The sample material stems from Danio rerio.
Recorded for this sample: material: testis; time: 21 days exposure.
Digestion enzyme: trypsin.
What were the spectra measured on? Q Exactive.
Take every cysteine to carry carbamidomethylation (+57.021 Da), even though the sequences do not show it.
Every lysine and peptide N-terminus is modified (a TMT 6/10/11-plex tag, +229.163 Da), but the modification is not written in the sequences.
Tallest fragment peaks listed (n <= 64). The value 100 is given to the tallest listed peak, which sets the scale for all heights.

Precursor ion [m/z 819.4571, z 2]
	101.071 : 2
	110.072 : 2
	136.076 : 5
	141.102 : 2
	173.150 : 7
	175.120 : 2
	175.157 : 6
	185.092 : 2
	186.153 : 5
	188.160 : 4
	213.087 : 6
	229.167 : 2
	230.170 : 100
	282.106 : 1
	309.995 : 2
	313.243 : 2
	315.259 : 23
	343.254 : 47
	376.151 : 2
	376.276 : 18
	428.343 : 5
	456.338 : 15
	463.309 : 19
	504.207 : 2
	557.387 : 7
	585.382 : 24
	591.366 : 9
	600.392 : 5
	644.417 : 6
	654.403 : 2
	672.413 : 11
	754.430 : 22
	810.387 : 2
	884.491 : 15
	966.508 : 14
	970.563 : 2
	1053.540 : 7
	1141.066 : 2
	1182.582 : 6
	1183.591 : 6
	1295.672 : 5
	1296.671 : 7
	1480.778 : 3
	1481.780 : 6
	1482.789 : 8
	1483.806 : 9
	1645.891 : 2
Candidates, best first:
1. LIESPDYQSK - very high
Modified residues: only the fixed ones
Chemical formula: C68[13C]8H122N14[15N]2O23
Theoretical neutral mass: 1636.9078 Da
Matched intensity: 84%
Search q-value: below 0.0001
Peak annotations: immonium Q 101.071, immonium Y 136.076, internal SP 185.092, internal PD 213.087, cleaved tag 230.170, a1 315.259, b1 343.254, internal PDY 376.151, y1 376.276, a2 428.343, b2 456.338, y2 463.309, internal PDYQ 504.207, a3 557.387, b3 585.382, y3 591.366, a4 644.417, b4-H2O 654.403, b4 672.413, y4 754.430, b6 884.491, y6 966.508, y7 1053.540, y8 1182.582, y8 M+1 1183.591, y9 1295.672, y9 M+1 1296.671